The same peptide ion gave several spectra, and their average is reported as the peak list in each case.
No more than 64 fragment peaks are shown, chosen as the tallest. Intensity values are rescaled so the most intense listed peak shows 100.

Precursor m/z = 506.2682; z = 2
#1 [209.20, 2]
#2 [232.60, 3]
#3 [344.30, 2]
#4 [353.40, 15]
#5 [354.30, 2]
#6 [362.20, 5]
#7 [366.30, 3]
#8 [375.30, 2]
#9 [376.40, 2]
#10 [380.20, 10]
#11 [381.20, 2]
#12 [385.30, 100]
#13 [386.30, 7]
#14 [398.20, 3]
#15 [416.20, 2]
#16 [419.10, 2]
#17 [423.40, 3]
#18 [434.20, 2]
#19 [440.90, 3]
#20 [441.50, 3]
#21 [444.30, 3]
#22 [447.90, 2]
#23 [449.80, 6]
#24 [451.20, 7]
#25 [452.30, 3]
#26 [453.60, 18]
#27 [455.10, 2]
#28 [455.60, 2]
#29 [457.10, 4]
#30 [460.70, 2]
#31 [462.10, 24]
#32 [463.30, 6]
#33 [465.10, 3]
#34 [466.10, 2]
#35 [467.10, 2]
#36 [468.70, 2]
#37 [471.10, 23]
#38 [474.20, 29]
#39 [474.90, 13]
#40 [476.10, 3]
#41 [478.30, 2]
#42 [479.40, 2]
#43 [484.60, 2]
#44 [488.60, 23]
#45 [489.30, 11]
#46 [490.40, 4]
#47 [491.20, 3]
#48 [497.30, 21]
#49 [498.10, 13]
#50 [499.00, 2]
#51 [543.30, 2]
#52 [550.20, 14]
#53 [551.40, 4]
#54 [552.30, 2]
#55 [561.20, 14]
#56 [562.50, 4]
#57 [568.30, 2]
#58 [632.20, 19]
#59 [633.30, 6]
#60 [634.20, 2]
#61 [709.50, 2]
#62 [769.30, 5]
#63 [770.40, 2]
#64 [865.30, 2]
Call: LEHAVPM(ox)AK, 0.99
PTMs: oxidation on M7
Matched intensity: 49%
Taxon: Escherichia coli
Order not shown by the fragments: L1-E2, P6-A8
Explained peaks:
b3-H2O	362.20
b3	380.20
b3 13C	381.20
y7²⁺	385.30
b4	451.20
y4	462.10
y4 13C	463.30
precursor-H2O²⁺	497.30
b5	550.20
y5	561.20
y6	632.20
y6 13C	633.30
y7	769.30
y7 13C	770.40
b8	865.30

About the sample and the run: Origin (species): Escherichia coli. Fragmentation: CID. Fragment tolerance: 0.5 m/z.